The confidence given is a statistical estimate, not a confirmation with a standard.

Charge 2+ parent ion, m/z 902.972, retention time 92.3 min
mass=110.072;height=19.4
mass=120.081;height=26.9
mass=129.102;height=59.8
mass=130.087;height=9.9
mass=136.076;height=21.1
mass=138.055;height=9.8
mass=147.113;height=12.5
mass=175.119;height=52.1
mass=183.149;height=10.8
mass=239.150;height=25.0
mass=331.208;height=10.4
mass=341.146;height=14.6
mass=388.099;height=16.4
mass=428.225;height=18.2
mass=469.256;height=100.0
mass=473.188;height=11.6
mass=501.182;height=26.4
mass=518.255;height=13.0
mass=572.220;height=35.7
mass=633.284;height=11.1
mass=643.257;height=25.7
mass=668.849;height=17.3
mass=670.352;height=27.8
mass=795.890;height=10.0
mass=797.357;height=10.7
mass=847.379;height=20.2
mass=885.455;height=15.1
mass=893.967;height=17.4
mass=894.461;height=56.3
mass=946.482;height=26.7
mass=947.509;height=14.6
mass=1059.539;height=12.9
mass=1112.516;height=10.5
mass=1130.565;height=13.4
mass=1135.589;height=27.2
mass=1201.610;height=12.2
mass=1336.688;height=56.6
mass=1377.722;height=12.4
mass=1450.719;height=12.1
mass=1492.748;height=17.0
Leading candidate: [+57.0215]-VRDIEHLTSLDFFR, doubtful, 35%; or other, leaning, 65%
Matched peaks:
mass=110.072;height=19.4 (imm. H)
mass=120.081;height=26.9 (imm. F)
mass=129.102;height=59.8 (a1)
mass=130.087;height=9.9 (?)
mass=136.076;height=21.1 (?)
mass=138.055;height=9.8 (?)
mass=147.113;height=12.5 (?)
mass=175.119;height=52.1 (y1)
mass=183.149;height=10.8 (?)
mass=239.150;height=25.0 (?)
mass=331.208;height=10.4 (?)
mass=341.146;height=14.6 (?)
mass=388.099;height=16.4 (?)
mass=428.225;height=18.2 (b3)
mass=469.256;height=100.0 (y3)
mass=473.188;height=11.6 (?)
mass=501.182;height=26.4 (?)
mass=518.255;height=13.0 (?)
mass=572.220;height=35.7 (?)
mass=633.284;height=11.1 (?)
mass=643.257;height=25.7 (?)
mass=668.849;height=17.3 (b11^2)
mass=670.352;height=27.8 (b5)
mass=795.890;height=10.0 (?)
mass=797.357;height=10.7 (?)
mass=847.379;height=20.2 (?)
mass=885.455;height=15.1 (y7)
mass=893.967;height=17.4 (parent-H2O^2)
mass=894.461;height=56.3 (parent-NH3^2)
mass=946.482;height=26.7 (?)
mass=947.509;height=14.6 (?)
mass=1059.539;height=12.9 (?)
mass=1112.516;height=10.5 (?)
mass=1130.565;height=13.4 (?)
mass=1135.589;height=27.2 (y9)
mass=1201.610;height=12.2 (?)
mass=1336.688;height=56.6 (b11)
mass=1377.722;height=12.4 (y11)
mass=1450.719;height=12.1 (?)
mass=1492.748;height=17.0 (y12)

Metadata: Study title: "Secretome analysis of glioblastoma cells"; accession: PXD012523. Species: Homo sapiens. Conditioned medium filtered and concentrated (10 kDa), ethanol-precipitated, trypsin in-solution digest, SPE desalting; 1 µg peptide on nano-RSLC C18 50 cm, 180 min gradient, Q Exactive Plus, DDA top15 HCD. Recorded for this sample: strain: LN308 glioblastoma cell line; material: conditioned medium (secretome); medium: serum-free DMEM; extract: ethanol-precipitated proteins, tryptic digest. enzyme=trypsin. These are HCD spectra.